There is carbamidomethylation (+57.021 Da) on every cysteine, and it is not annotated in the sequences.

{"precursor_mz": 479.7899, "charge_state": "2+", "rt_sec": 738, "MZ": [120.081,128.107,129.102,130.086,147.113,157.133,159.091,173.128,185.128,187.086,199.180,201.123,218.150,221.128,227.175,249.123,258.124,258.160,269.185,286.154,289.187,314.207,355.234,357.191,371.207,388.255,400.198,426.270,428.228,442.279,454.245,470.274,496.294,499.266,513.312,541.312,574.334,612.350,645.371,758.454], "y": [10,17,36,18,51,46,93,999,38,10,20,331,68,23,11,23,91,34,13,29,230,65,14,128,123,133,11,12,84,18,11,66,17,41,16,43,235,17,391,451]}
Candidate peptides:
* SLLAWVAAK, 99%
Modified residues: none; Elemental formula: C46H75N11O11; Theoretical neutral mass: 957.5648 Da; Precursor mass error: +0.5 ppm; Bond coverage: 7 of 8; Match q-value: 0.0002; Measured neutral mass: 957.565 Da; Residues the ladder does not order: S1-L2
Peak labels: 173.128 (a2), 758.454 (y7), 645.371 (y6), 201.123 (b2), 574.334 (y5), 289.187 (y3), 388.255 (y4), 357.191 (int. AWV), 371.207 (int. LAW), 159.091 (immonium W), 258.124 (int. AW), 428.228 (int. AWVA), 218.150 (y2), 470.274 (int. LAWV), 314.207 (b3), 147.113 (y1), 157.133 (int. LA-28), 185.128 (int. LA), 129.102 (y1-18), 258.160 (int. WV-28), 286.154 (int. WV), 199.180 (int. LL-28), 130.086 (y1-17), 227.175 (int. LL)

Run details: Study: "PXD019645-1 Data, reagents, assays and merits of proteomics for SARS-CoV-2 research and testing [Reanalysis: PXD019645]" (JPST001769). The proteins were cleaved with trypsin. Mass spectrometer used: Orbitrap Fusion Lumos.